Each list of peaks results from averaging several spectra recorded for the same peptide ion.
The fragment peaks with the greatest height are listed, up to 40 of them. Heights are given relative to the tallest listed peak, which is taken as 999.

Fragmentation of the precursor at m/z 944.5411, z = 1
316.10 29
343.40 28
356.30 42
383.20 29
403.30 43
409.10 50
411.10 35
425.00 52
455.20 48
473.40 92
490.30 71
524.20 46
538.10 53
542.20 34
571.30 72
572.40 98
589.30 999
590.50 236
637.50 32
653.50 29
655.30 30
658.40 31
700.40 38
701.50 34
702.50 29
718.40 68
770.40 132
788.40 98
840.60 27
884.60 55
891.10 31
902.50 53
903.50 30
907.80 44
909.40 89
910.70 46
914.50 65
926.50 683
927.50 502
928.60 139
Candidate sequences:
- ILEVSLDR (confidence 99%)
Mods: none; Chemical formula: C41H73N11O14; Explained intensity: 46%; Bonds covered: 2 of 7; Protein's organism: Escherichia coli
Annotated peaks: 473.40 y4-NH3 | 572.40 y5-NH3 | 589.30 y5 | 770.40 b7 | 926.50 parent-H2O

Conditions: This sample is of Escherichia coli origin. Fragmentation technique: CID. Fragment masses are of low resolution, good to about 0.5 m/z.